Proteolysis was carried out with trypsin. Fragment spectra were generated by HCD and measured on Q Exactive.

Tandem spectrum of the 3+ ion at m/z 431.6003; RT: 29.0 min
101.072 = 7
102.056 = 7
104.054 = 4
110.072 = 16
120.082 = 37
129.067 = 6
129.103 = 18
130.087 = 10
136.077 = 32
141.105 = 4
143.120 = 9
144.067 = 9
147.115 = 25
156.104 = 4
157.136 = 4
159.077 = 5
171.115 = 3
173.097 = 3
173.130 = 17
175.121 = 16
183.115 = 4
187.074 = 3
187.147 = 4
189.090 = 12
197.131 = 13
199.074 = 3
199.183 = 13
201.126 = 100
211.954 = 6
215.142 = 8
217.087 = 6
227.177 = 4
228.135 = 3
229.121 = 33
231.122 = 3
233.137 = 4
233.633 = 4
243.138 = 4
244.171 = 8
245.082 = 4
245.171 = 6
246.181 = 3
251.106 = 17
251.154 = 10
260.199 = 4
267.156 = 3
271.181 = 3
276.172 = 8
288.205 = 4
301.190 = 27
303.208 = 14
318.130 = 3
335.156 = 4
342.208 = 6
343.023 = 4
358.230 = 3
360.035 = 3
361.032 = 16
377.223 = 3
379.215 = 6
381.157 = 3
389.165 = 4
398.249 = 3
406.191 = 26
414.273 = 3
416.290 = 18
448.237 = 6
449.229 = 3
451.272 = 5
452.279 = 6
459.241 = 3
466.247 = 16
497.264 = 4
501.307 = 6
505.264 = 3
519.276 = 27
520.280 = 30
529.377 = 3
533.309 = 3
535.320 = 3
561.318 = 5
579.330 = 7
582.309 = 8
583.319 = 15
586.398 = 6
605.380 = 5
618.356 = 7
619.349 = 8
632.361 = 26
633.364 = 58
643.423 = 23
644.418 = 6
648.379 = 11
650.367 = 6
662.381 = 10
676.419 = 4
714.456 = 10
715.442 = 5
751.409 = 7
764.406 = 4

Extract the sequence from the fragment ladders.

Precursor record: m/z 431.6003 | charge 3+ | neutral mass 1291.779 Da.

y ladder, starting at 19.018 for water plus a proton, read from the C-terminus:
y1 147.115: +128.097 = K
y2 246.181: +99.066 = V
y3 303.208: +57.027 = G
y4 416.290: +113.082 = L/I
y5 529.377: +113.087 = L/I
y6 586.398: +57.021 = G
y7 643.423: +57.025 = G
y8 714.456: +71.033 = A
Delta (MH+ - last y): 578.33 = residues left unassigned

b series (read from the N-terminus; start 1.007, a proton):
b2 251.154: +250.147 = perhaps H + L/I (order unknown)
b3 379.215: +128.061 = Q
b4 466.247: +87.032 = S
b5 579.330: +113.083 = L/I
b6 650.367: +71.037 = A
b(n) 764.406: +114.039 = tentatively N, or G + G

Partial sequence: [gap 250.147]QSLAGGLLGVK. I and L are not distinguished.

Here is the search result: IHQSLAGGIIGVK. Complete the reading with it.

IH accounts for the 250.147 gap (calc. 250.143).
The peptide's calculated mass is 1291.761 Da.

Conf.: near certain, 99%
Peak identities:
immonium Q: 101.072
immonium H: 110.072
y1-H2O: 129.103
y1-NH3: 130.087
y1: 147.115
int. GGI: 228.135
b2-H2O: 233.137
y2: 246.181
b2: 251.154
y3: 303.208
b3: 379.215
y9++: 414.273
y4: 416.290
b4-H2O: 448.237
b4: 466.247
y5: 529.377
b5-H2O: 561.318
b5: 579.330
y6: 586.398
b6-H2O: 632.361
y7: 643.423
b6: 650.367
y8: 714.456
b8: 764.406